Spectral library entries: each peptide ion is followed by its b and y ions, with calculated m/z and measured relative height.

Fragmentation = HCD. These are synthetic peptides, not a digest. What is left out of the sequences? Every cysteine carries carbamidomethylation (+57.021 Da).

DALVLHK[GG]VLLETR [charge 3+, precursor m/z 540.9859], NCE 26
[
'175.119': 1 = y1+
'187.071': 30 = b2+
'259.650': 2 = y4++
'276.167': 11 = y2+
'300.155': 34 = b3+
'316.192': 3 = y5++
'399.224': 11 = b4+
'405.209': 16 = y3+
'446.256': 3 = b7++
'486.795': 4 = y7++
'495.790': 11 = b8++
'512.308': 2 = b5+
'518.293': 40 = y4+
'552.332': 11 = b9++
'555.325': 22 = y8++
'608.874': 3 = b10++
'611.867': 69 = y9++
'631.377': 44 = y5+
'649.367': 2 = b6+
'661.401': 100 = y10++
'673.396': 1 = b11++
'717.943': 79 = y11++
'730.446': 6 = y6+
'753.462': 2 = y12++
'891.505': 2 = b7+
'972.584': 4 = y7+
'990.573': 4 = b8+
]

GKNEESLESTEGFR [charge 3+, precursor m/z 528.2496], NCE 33
[
'175.119': 18 = y1+
'186.124': 12 = b2+
'300.167': 2 = b3+
'305.153': 8 = y5++
'322.187': 6 = y2+
'323.146': 3 = b6++
'348.669': 2 = y6++
'379.209': 70 = y3+
'379.688': 2 = b7++
'413.190': 2 = y7++
'429.209': 8 = b4+
'444.209': 2 = b8++
'508.251': 59 = y4+
'558.252': 11 = b5+
'609.299': 43 = y5+
'642.291': 1 = y11++
'645.284': 28 = b6+
'696.331': 100 = y6+
'758.368': 20 = b7+
'825.374': 41 = y7+
'887.411': 8 = b8+
'938.458': 2 = y8+
'974.443': 2 = b9+
]

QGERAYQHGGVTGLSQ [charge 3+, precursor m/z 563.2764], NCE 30
[
'147.076': 100 = y1+
'186.087': 2 = b2+
'234.108': 65 = y2+
'485.728': 6 = b8++
'514.239': 12 = b9++
'542.268': 4 = b5+
'542.750': 32 = b10++
'592.284': 31 = b11++
'642.808': 16 = b12++
'671.318': 86 = b13++
'727.860': 35 = b14++
'771.376': 18 = b15++
'833.390': 10 = b7+
'970.449': 8 = b8+
'1027.470': 3 = b9+
]

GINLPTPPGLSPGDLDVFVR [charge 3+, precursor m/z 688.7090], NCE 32
[
'171.113': 36 = b2+
'175.119': 36 = y1+
'285.156': 27 = b3+
'421.256': 18 = y3+
'509.272': 68 = y9++
'520.324': 36 = y4+
'552.788': 14 = y10++
'635.351': 36 = y5+
'686.367': 9 = y13++
'734.893': 100 = y14++
'748.435': 27 = y6+
'863.462': 18 = y7+
'920.484': 50 = y8+
'1017.536': 50 = y9+
'1104.568': 9 = y10+
'1371.727': 14 = y13+
'1468.779': 5 = y14+
]

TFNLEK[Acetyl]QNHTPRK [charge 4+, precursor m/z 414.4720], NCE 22
[
'147.113': 2 = y1+
'249.123': 21 = b2+
'319.690': 2 = y5++
'350.865': 6 = y8+++
'363.166': 22 = b3+
'376.712': 13 = y6++
'388.203': 13 = b6++
'393.879': 4 = y9+++
'400.267': 7 = y3+
'431.574': 28 = y10+++
'440.741': 25 = y7++
'452.232': 4 = b7++
'469.588': 56 = y11+++
'476.250': 13 = b4+
'501.314': 4 = y4+
'518.611': 40 = y12+++
'525.794': 100 = y8++
'590.315': 64 = y9++
'605.293': 4 = b5+
'646.857': 21 = y10++
'703.879': 6 = y11++
]

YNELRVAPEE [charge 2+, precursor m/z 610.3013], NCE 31
[
'148.060': 25 = y1+
'277.103': 4 = y2+
'278.114': 22 = b2+
'338.674': 3 = b5++
'374.156': 85 = y3+
'407.156': 6 = b3+
'423.727': 6 = b7++
'445.193': 8 = y4+
'472.253': 7 = b8++
'676.341': 12 = b5+
'700.362': 8 = y6+
'775.410': 11 = b6+
'813.446': 17 = y7+
'846.447': 100 = b7+
'942.489': 38 = y8+
'943.500': 12 = b8+
'1056.532': 14 = y9+
'1072.542': 17 = b9+
]

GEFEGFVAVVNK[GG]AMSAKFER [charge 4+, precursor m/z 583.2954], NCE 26
[
'175.119': 3 = y1+
'187.071': 43 = b2+
'304.162': 9 = y2+
'334.140': 25 = b3+
'451.230': 4 = y3+
'463.182': 3 = b4+
'465.578': 8 = y11+++
'470.239': 4 = y8++
'498.601': 4 = y12+++
'522.280': 10 = y13+++
'555.303': 14 = y14+++
'591.308': 8 = y9++
'604.326': 4 = y15+++
'623.333': 33 = y16+++
'648.330': 31 = y10++
'666.347': 12 = y17+++
'697.864': 67 = y11++
'715.370': 32 = y18+++
'737.394': 6 = y6+
'747.398': 47 = y12++
'782.917': 100 = y13++
'832.451': 57 = y14++
'837.378': 3 = b8+
'868.435': 4 = y7+
'905.985': 8 = y15++
'934.496': 49 = y16++
'939.472': 4 = y8+
'940.472': 2 = b17++
'999.017': 8 = y17++
]

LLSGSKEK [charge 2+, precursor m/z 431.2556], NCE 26
[
'147.113': 20 = y1+
'227.175': 20 = b2+
'276.155': 3 = y2+
'318.172': 9 = y6++
'374.714': 9 = y7++
'548.304': 9 = y5+
'635.336': 100 = y6+
]

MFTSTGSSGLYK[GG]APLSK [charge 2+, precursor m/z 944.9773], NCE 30
[
'147.113': 4 = y1+
'234.145': 30 = y2+
'279.116': 31 = b2+
'347.229': 5 = y3+
'380.164': 23 = b3+
'444.282': 100 = y4+
'467.196': 3 = b4+
'515.319': 52 = y5+
'589.332': 3 = y10++
'711.883': 5 = y13++
'757.457': 24 = y6+
'805.923': 7 = y15++
'879.457': 7 = y16++
'920.520': 27 = y7+
'969.435': 3 = b10+
'1033.604': 6 = y8+
'1090.625': 21 = y9+
'1132.498': 3 = b11+
'1177.658': 22 = y10+
'1264.690': 13 = y11+
'1321.711': 28 = y12+
'1422.759': 10 = y13+
'1445.673': 4 = b13+
'1509.791': 11 = y14+
'1610.838': 8 = y15+
]

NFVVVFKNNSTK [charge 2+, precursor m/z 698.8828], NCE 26
[
'147.113': 7 = y1+
'248.160': 5 = y2+
'262.119': 74 = b2+
'335.193': 1 = y3+
'361.187': 97 = b3+
'419.725': 1 = y7++
'449.235': 3 = y4+
'460.255': 38 = b4+
'469.259': 5 = y8++
'518.793': 20 = y9++
'559.324': 14 = b5+
'563.278': 17 = y5+
'568.327': 52 = y10++
'641.861': 13 = y11++
'691.373': 23 = y6+
'706.392': 4 = b6+
'838.442': 61 = y7+
'937.510': 80 = y8+
'1036.579': 100 = y9+
'1135.647': 35 = y10+
'1149.605': 1 = b10+
]